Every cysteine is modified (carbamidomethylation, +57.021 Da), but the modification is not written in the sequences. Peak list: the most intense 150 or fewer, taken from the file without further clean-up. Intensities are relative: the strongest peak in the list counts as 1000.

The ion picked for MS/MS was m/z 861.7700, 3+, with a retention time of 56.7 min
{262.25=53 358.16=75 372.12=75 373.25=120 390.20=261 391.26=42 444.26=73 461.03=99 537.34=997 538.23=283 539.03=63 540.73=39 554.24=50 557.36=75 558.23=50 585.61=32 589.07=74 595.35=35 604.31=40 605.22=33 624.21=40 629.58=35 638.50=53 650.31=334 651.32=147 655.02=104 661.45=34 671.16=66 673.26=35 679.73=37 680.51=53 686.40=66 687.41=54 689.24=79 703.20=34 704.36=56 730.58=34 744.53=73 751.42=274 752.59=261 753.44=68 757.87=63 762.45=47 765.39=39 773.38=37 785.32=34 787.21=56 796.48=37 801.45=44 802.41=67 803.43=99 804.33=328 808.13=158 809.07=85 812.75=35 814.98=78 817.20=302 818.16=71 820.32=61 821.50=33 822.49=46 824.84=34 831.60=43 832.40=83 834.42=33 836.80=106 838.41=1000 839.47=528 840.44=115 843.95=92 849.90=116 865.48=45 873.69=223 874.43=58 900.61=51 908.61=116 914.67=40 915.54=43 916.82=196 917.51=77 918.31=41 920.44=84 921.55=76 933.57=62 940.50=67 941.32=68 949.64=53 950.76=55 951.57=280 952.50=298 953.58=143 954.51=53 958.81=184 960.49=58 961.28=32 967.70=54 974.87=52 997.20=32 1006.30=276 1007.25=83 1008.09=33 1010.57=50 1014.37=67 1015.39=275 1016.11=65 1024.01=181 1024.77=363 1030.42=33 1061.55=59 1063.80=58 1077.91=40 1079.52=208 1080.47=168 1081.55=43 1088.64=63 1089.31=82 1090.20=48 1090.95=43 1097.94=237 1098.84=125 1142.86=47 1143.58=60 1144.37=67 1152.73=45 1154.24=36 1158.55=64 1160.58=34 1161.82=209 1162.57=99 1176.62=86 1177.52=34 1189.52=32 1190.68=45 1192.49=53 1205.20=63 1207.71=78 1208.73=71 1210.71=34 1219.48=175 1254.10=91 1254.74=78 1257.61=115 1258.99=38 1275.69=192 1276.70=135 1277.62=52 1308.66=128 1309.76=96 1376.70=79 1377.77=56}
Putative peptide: EAVEQFQKTDVTQQLSTLFQDK (0.99)
Modified residues: none
Molecular formula: C113H179N29O40
Error: +0.7 ppm
Bond coverage: 15 of 21
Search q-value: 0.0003
Source protein: Apolipoprotein A-IV (Apoa4, P06728)
Species: Mus musculus
Measured neutral mass: 2582.288 Da
Order taken from the database: E1-Q5, T9-D10, D21-K22
Peak annotations: 838.41 = y7; 537.34 = y4; 839.47 = y7 13C; 650.31 = y5; 817.20 = b14^2; 538.23 = y4 13C; 951.57 = y8; 751.42 = y6; 390.20 = y3; 1097.94 = b19^2; 873.69 = b15^2; 1161.82 = b20^2; 1079.52 = y9; 916.82 = b16^2; 1275.69 = b11; 1024.01 = b18^2; 1080.47 = y9 13C; 808.13 = b14-H2O^2; 651.32 = y5 13C; 1276.70 = b11 13C; 1308.66 = y11; 373.25 = y3-NH3; 1257.61 = b11-H2O; 655.02 = y11^2; 803.43 = y14-H2O^2; 1309.76 = y11 13C; 1176.62 = b10; 832.40 = b7; 1376.70 = b12; 1207.71 = y10; 557.36 = b5; 1208.73 = y10 13C; 940.50 = y16^2; 1158.55 = b10-H2O; 960.49 = b8; 1377.77 = b12 13C; 391.26 = y3 13C; 1177.52 = b10 13C

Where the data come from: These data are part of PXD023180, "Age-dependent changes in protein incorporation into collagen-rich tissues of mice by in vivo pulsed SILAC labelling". The sample was prepared from Mus musculus. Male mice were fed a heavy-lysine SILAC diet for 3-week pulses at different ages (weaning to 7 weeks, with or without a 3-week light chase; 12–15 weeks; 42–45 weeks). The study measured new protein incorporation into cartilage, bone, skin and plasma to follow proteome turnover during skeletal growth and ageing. The sample: treatment: pulsed SILAC heavy lysine diet. Enzyme: trypsin. Fragmentation | CID. Fragment masses are of low resolution, good to about 0.5 m/z.